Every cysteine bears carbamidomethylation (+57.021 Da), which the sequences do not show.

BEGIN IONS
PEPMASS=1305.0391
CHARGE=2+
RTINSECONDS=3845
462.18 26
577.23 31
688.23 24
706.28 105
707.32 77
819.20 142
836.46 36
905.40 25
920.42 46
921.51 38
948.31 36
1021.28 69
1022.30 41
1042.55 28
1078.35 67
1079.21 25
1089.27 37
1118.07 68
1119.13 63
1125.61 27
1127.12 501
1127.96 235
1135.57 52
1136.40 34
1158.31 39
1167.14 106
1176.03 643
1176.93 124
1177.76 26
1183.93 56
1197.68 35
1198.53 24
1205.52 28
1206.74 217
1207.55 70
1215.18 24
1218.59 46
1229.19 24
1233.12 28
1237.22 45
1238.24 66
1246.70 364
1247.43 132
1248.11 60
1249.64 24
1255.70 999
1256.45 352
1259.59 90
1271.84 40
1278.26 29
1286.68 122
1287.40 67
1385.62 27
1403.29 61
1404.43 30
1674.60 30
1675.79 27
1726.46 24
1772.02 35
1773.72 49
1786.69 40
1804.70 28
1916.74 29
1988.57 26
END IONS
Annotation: 1255.70 [precursor-H3PO4²⁺]; 1176.03 [y21²⁺]; 1127.12 [y21-H3PO4²⁺ or y20²⁺]; 819.20 [y7]; 1167.14 [y21-H2O²⁺]; 706.28 [y6]; 1021.28 [y9]; 1078.35 [y20-H3PO4²⁺]; 1403.29 [y12]; 1135.57 [y10]; 920.42 [y8]; 1022.30 [y9 iso1]; 836.46 [b9]; 1136.40 [y10 iso1]; 577.23 [y5]; 1674.60 [y15-H3PO4]; 1404.43 [y12 iso1]; 1916.74 [y17-H3PO4]; 1205.52 [b12]; 1804.70 [b18-H3PO4]; 1675.79 [y15-H3PO4 iso1]; 462.18 [y4]; 905.40 [b10-H3PO4]; 688.23 [y6-H2O]
Top candidate: GSLPPAALES[Phospho]SDS[Phospho]TNTTIEDEDAK as its M+1 isotope
Certainty: less likely
Not ruled out: GSLPPAALES[Phospho]SDST[Phospho]NTTIEDEDAK as its M+1 isotope [less likely]; GSLPPAALESS[Phospho]DS[Phospho]TNTTIEDEDAK as its M+1 isotope [less likely]; GSLPPAALESS[Phospho]DST[Phospho]NTTIEDEDAK as its M+1 isotope [less likely]
The doubt is over which residue is modified.
Measured neutral mass: 2608.064 Da (M+1 peak)

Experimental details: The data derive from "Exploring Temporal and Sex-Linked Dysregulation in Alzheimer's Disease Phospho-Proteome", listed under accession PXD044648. The sample was prepared from Mus musculus. Global hippocampal phosphoproteome profiling of the 5XFAD familial Alzheimer's disease mouse model versus wild-type mice across three ages (three, six and nine months) with equal numbers of males and females. These runs belong to the nine-month time point. Hippocampus lysed in 2% SDS with protease/phosphatase inhibitors, FASP digestion with LysC/trypsin, C18 desalting, TiO2 phosphopeptide enrichment; 300 ng injected, randomized; NanoAcquity UPLC with Orbitrap Elite LC-MS/MS. The sample: material: hippocampus; time: 9 months of age; extract: TiO2-enriched phosphopeptides. Digestion was done with trypsin. Mass spectrometer: LTQ Orbitrap Elite. Fragmentation method: CID. Expect fragment mass errors of up to 0.5 m/z.